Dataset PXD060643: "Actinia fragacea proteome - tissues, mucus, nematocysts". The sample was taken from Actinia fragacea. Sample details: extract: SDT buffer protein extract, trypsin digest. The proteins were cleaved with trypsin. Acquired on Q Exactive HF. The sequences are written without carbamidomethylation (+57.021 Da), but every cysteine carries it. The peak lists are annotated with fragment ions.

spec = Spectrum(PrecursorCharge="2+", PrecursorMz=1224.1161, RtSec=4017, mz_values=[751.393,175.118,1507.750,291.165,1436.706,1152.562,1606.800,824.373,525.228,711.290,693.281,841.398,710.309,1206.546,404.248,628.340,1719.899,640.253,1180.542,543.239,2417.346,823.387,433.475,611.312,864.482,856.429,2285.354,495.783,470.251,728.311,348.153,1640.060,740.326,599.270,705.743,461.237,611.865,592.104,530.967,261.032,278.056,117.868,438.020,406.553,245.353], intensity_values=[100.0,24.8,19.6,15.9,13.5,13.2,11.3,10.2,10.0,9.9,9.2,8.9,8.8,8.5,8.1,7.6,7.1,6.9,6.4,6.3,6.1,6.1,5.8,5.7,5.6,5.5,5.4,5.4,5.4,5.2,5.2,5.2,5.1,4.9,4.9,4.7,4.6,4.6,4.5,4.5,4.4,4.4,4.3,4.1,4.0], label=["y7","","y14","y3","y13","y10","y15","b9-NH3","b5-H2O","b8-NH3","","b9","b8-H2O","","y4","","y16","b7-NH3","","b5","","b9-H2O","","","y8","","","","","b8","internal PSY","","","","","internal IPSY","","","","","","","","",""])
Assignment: EVANEGGALVAGNICQIPSYLSGK - 90%
Modified residues: only the fixed ones; Mass error: +0.6 ppm; Cleavages seen: 10 of 23; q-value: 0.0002; Precursor neutral mass: 2446.218 Da